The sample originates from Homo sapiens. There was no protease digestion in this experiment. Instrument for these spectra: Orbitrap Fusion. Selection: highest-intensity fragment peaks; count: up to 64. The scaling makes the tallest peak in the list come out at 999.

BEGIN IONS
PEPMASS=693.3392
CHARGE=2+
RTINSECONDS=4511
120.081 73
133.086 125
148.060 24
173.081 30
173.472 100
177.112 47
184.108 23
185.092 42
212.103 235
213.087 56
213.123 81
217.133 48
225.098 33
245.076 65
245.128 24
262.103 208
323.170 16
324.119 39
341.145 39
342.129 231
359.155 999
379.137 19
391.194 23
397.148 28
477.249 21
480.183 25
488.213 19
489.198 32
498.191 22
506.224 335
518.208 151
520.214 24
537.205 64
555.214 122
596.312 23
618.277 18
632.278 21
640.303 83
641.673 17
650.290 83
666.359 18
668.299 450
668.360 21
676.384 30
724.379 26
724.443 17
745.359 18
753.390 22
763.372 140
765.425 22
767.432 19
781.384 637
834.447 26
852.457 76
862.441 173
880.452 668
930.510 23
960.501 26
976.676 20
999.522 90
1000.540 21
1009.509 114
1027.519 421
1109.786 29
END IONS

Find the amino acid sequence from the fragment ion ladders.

The neutral mass calculated from the precursor m/z 693.3392 and charge 2+ is 1384.664 Da.

y ions read from the C-terminal end; the starting point is water plus a proton (19.018):
y1 148.060: +129.042 = E
y2 262.103: +114.043 = N
y3 359.155: +97.052 = P
y4 506.224: +147.069 = F
From the last y ion to the whole peptide (MH+): 879.45 = residues left unassigned

The b ions, taken from the N-terminus, build up from a proton (1.007):
b? 397.148: +396.141 = residues left unassigned
b? 498.191: +101.043 = T
b? 555.214: +57.023 = G
b? 668.299: +113.085 = L/I
b? 781.384: +113.085 = L/I
b? 880.452: +99.068 = V
b? 1027.519: +147.067 = F
Taking water and the last b ion from MH+ leaves 340.14 = residues left unassigned

Result: [396.141 Da]TGLLVFPNE, incomplete where a mass is shown. L = Leu or Ile.

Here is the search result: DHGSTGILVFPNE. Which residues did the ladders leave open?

396.141: DHGS, 396.139 by calculation
The peptide's calculated mass is 1384.662 Da.

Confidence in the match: 99%
Peaks accounted for:
120.08 imm. F
148.06 y1+
184.11 int PN-CO
212.10 int PN
217.13 int FP-CO
225.10 a2+
245.08 y2-NH3+
245.13 int FP
262.10 y2+
341.15 y3-H2O+
342.13 y3-NH3+
359.16 y3+
379.14 b4-H2O+
391.19 b8++
397.15 b4+
480.18 b5-H2O+
488.21 y4-H2O+
489.20 y4-NH3+
498.19 b5+
506.22 y4+
537.21 b6-H2O+
555.21 b6+
640.30 a7+
650.29 b7-H2O+
668.30 b7+
753.39 a8+
763.37 b8-H2O+
781.38 b8+
852.46 a9+
862.44 b9-H2O+
880.45 b9+
999.52 a10+
1009.51 b10-H2O+
1027.52 b10+